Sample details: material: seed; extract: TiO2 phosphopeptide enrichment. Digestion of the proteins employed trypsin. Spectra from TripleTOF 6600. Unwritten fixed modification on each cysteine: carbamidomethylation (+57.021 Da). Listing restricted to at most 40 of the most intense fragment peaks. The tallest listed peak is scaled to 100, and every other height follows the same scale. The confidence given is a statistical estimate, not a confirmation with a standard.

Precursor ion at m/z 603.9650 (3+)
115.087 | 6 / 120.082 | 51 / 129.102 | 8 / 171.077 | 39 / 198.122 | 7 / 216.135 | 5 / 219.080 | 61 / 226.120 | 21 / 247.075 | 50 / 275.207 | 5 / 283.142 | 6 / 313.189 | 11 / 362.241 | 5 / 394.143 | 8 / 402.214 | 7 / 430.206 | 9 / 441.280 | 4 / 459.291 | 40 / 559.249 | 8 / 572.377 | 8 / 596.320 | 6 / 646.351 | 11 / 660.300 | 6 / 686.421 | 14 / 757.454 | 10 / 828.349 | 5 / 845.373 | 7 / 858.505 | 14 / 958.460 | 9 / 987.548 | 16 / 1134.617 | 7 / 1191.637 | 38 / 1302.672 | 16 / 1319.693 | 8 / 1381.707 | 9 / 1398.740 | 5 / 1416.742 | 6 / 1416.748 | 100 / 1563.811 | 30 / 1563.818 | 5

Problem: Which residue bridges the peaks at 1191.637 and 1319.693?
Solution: Spacing 128.056 -> glutamine (Q), residue mass 128.059.

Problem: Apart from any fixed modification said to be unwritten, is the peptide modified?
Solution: Negative.

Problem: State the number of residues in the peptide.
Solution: Residues: 16.

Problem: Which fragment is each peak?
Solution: {"y2 +KK": 275.207, "y3 +S": 362.241, "y4 +P": 459.291, "y5 +L": 572.377, "y6 +N": 686.421, "y7 +A": 757.454, "y8 +T": 858.505, "y9 +E": 987.548, "y10 +F": 1134.617, "y11 +G": 1191.637, "y11++": 596.320, "y12 +Q": 1319.693, "y13 +P": 1416.748, "y14 +F": 1563.818, "b2 +DM": 247.075, "b3 +F": 394.143, "y1-H2O": 129.102, "y4-H2O": 441.280, "y12-NH3": 1302.672, "y13-H2O": 1398.740, "a2": 219.080, "int(PQ-CO)": 198.122, "int(SK)": 216.135, "int(PQ)": 226.120, "int(PQG)": 283.142, "int(PSK)": 313.189, "int(FPQG)": 430.206, "int(PQGFE)": 559.249, "int(PQGFET)": 660.300, "imm F": 120.082}

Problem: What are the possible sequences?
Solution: {"DMFPQGFETANLPSKK": "confident"}

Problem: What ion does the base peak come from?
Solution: The ion y13 gives the peak at m/z 1416.748; it corresponds to the last 13 residues (PQGFETANLPSKK), charge 1+.